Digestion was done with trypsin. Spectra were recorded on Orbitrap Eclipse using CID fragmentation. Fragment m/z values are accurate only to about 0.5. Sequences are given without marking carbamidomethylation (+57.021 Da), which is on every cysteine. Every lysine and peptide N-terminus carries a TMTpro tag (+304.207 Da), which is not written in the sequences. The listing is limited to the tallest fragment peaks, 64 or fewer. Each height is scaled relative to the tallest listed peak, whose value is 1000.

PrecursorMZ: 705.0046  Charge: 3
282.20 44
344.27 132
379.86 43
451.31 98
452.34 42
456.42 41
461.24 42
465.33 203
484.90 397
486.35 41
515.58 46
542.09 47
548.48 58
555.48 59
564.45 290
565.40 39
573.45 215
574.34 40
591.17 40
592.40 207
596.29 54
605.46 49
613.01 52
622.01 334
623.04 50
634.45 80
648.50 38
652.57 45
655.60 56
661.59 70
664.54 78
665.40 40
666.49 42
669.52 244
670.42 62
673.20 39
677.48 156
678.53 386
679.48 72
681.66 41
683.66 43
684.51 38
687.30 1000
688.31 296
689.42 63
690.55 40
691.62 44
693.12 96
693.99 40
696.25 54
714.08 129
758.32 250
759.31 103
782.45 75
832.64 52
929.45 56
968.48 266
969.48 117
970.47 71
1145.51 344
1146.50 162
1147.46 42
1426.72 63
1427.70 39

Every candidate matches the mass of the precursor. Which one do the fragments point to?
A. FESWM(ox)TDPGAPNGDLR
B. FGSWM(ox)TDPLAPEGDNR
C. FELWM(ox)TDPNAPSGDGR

Answer: B
b and y ions matched to peaks: 2 for A, 16 for B and 2 for C.

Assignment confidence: confident, 99%
Peak labels: 461.24 [y4] | 687.30 [y6] | 344.27 [y6(2+)] | 758.32 [y7] | 379.86 [y7(2+)] | 968.48 [y9] | 484.90 [y9(2+)] | 666.49 [y12(2+)] | 596.29 [b3] | 782.45 [b4] | 929.45 [b5] | 465.33 [b5(2+)] | 1145.51 [b7] | 573.45 [b7(2+)] | 622.01 [b8(2+)] | 678.53 [b9(2+)] | 1426.72 [b10] | 714.08 [b10(2+)] | 669.52 [b9-18(2+)] | 688.31 [y6 13C] | 969.48 [y9 13C] | 1146.50 [b7 13C] | 1427.70 [b10 13C]